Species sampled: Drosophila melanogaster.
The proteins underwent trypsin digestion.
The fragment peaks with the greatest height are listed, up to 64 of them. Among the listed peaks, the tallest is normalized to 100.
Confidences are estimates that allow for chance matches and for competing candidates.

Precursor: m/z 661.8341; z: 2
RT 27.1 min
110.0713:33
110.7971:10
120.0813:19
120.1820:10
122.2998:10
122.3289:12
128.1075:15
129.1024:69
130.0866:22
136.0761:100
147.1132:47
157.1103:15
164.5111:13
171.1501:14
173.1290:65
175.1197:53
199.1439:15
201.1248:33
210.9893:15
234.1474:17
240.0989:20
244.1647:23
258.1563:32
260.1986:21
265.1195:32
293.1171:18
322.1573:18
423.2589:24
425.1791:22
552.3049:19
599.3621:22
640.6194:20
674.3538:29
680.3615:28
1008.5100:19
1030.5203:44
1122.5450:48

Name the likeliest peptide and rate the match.
- VTNNDVQEYIK	99%

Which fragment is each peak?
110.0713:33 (unknown)
110.7971:10 (unknown)
120.0813:19 (unknown)
120.1820:10 (unknown)
122.2998:10 (unknown)
122.3289:12 (unknown)
128.1075:15 (unknown)
129.1024:69 (y1-H2O)
130.0866:22 (y1-NH3)
136.0761:100 (Y immonium)
147.1132:47 (y1)
157.1103:15 (unknown)
164.5111:13 (unknown)
171.1501:14 (unknown)
173.1290:65 (a2)
175.1197:53 (unknown)
199.1439:15 (unknown)
201.1248:33 (b2)
210.9893:15 (unknown)
234.1474:17 (unknown)
240.0989:20 (unknown)
244.1647:23 (unknown)
258.1563:32 (unknown)
260.1986:21 (y2)
265.1195:32 (unknown)
293.1171:18 (unknown)
322.1573:18 (unknown)
423.2589:24 (y3)
425.1791:22 (unknown)
552.3049:19 (y4)
599.3621:22 (unknown)
640.6194:20 (unknown)
674.3538:29 (unknown)
680.3615:28 (y5)
1008.5100:19 (y8)
1030.5203:44 (unknown)
1122.5450:48 (y9)

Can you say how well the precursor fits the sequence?
The m/z calculates to 661.8330, so the error is +1.7 ppm.

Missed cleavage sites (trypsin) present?
No.